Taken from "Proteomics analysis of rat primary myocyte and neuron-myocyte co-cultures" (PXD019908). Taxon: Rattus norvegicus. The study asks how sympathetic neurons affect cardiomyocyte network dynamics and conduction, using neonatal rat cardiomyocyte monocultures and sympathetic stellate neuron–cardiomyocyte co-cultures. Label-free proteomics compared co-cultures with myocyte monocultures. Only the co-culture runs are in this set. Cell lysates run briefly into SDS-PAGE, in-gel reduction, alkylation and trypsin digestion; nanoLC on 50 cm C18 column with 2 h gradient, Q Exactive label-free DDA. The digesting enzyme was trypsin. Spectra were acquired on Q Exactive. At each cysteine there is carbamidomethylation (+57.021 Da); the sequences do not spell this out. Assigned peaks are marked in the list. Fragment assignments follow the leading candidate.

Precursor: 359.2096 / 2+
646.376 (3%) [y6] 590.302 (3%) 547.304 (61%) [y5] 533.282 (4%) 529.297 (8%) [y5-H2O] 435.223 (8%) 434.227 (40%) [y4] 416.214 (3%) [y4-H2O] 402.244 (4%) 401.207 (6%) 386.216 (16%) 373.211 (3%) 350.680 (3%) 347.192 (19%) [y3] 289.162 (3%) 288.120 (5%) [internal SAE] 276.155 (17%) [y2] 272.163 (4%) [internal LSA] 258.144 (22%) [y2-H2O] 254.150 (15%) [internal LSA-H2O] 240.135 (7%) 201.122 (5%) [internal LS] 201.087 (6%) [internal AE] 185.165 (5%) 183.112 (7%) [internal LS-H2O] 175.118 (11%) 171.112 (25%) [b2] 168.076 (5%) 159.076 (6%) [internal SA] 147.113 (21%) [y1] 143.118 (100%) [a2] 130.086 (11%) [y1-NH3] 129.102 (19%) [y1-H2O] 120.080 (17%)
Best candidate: AVLSAEK
Confidence: confident
Modifications: none | Calculated mass: 716.4069 Da | Intensity explained: 81% | Backbone bonds with an ion: 6 of 6 | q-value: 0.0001 | Observed mass: 716.405 Da